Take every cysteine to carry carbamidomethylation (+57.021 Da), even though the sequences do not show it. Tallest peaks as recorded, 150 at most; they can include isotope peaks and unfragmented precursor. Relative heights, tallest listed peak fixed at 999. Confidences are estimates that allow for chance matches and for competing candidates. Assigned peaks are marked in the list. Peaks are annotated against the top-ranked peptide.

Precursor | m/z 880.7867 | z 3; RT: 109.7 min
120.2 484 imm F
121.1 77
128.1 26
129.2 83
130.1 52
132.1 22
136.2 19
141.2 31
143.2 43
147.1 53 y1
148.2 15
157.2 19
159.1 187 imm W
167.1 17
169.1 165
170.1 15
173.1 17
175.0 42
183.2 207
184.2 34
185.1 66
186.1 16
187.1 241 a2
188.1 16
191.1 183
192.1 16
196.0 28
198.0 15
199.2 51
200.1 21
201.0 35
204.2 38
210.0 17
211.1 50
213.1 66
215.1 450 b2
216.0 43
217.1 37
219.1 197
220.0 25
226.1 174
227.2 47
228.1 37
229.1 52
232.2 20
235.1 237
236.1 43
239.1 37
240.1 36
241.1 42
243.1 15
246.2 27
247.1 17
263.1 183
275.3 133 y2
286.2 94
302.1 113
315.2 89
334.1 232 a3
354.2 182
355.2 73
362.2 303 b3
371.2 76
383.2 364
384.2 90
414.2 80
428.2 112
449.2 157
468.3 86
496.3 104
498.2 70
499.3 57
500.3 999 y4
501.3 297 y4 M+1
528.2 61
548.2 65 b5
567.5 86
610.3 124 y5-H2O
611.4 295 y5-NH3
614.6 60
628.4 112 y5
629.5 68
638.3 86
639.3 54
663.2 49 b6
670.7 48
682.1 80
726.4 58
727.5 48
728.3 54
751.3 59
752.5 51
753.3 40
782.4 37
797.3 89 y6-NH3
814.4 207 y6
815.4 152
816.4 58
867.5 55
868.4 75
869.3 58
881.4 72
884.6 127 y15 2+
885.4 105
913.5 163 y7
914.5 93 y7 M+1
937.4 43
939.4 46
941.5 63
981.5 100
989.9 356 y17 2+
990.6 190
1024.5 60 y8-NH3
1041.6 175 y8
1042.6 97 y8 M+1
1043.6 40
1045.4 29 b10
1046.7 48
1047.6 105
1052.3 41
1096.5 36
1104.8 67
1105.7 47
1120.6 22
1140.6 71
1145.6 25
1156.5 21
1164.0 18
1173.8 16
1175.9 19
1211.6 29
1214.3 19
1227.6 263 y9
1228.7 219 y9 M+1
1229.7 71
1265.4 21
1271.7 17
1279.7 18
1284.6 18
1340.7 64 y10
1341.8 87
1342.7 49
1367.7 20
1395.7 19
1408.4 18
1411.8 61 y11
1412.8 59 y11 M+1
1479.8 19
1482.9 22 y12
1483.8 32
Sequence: VDFADDPIGDLAALWQVWQPQKK
Estimated probability: 0.99
Elemental formula: C123H182N30O35
Theoretical neutral mass: 2639.3384 Da
Error: -0.0 ppm
Bond coverage: 17 of 22
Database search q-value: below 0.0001
Protein: Fimbrial assembly protein FimA (MSMEG_1680, A0QT18)
Location: 181-203
Order not shown by the fragments: V1-D2, A4-D5, P7-I8, G9-D10, P20-Q21

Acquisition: Species of origin: Mycolicibacterium smegmatis. Experimental condition: material: whole cells; medium: Middlebrook 7H9; time: mid-exponential phase (OD600 0.8); genotype: nagA deletion mutant. The digestion used trypsin. MS used: Orbitrap Fusion. Fragment masses are of low resolution, good to about 0.5 m/z.